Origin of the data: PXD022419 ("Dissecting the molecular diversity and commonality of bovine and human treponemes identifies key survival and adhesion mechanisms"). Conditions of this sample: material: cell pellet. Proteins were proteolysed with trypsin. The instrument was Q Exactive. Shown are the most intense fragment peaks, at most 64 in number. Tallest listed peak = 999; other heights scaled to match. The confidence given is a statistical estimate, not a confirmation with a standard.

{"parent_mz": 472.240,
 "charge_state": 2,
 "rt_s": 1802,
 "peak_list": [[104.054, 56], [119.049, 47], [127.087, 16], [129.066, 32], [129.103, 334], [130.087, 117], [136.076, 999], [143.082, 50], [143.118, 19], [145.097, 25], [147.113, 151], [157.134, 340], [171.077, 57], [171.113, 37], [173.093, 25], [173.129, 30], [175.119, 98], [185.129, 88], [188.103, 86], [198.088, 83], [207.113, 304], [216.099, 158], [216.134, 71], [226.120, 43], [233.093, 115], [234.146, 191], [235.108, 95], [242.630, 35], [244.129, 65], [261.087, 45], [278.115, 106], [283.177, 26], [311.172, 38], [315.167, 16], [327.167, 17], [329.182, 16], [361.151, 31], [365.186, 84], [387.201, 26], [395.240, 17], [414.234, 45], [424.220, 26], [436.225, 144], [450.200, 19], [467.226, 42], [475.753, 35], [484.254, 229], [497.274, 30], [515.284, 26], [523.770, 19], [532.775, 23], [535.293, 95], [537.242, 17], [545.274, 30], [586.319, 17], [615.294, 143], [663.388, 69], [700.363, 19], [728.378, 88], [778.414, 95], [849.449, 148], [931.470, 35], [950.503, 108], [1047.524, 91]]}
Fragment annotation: y1 = 175.119, y3 = 387.201, y4 = 484.254, y4++ = 242.630, y5 = 615.294, y6 = 728.378, b2 = 216.099, b3 = 329.182, y4-NH3 = 467.226, b2-H2O = 198.088, b3-H2O = 311.172, a2 = 188.103, imm(M) = 104.054
Matches:
1) NTLMPPDR, probability 99%
Chemical formula: C39H66N12O13S
Explained intensity: 19%
Bonds covered: 5 of 7
Protein: Electron transport complex, RnfABCDGE type, G subunit (rnfG, A0A0B7GRV7)
Residues: 205-212
Neutral mass: 942.465 Da
Apparently also in the isolation window: LAYNTADKVAMSK, 3+, precursor 471.25. Ions: y1 = 147.113, b2 = 185.129, y2 = 234.146, y3 = 365.186, y4 = 436.225, y5 = 535.293, y6 = 663.388, y7 = 778.414, y8 = 849.449, y9 = 950.503